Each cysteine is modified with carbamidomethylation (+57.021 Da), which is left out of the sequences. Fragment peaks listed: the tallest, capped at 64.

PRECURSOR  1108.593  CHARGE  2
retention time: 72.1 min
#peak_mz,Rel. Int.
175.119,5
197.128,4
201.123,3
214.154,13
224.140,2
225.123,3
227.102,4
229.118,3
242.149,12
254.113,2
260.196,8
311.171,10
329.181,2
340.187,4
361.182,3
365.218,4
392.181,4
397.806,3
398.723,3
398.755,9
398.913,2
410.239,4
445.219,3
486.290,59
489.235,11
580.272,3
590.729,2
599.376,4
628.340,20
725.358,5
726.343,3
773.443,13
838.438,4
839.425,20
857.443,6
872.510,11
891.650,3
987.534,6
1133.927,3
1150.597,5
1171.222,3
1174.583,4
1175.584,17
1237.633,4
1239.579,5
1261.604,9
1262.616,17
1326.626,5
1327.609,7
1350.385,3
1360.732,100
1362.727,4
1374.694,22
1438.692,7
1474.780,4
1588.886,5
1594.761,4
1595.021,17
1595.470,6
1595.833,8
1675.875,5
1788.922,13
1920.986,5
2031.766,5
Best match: QLSVGGSNLPLYDVSSLPEIK
Confidence: high, 99%
Chemical formula: C99H162N24O33 | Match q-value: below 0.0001 | From protein: protein disulfide-isomerase (A0A3Q0KSZ2) | Position in protein: 372-392 | Neutral mass: 2215.171 Da | Order not fixed by the main ion series: Q1-L2, G5-L9, P10-L11, P18-E19, I20-K21
Fragment annotation: 260.20 y2 | 486.29 y4 | 599.38 y5 | 773.44 y7 | 872.51 y8 | 987.53 y9 | 1150.60 y10 | 1360.73 y12 | 1788.92 y17 | 242.15 b2 | 329.18 b3 | 224.14 b2-H2O | 225.12 b2-NH3 | 311.17 b3-H2O | 410.24 b4-H2O | 725.36 b8-H2O | 726.34 b8-NH3 | 838.44 b9-H2O | 839.43 b9-NH3 | 214.15 a2 | 201.12 internal LS | 227.10 internal PE | 340.19 internal LPE | 489.24 internal PLYD
Probably co-isolated: DLYANTVLSGGTTM[Oxidation]FPGIADR (2+, m/z 1108.04): 175.12 y1 | 229.12 b2 | 361.18 y3 | 392.18 b3 | 628.34 y6 | 1438.69 y14

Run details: Sample from Schistosoma mansoni. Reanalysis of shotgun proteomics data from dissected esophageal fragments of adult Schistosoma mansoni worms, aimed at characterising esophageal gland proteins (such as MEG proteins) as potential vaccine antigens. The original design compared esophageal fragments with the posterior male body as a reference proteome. Experimental condition: material: esophageal fragment of adult worm; time: adult, 45 days after mouse infection. Cleavage enzyme: trypsin. Measured on Q Exactive HF.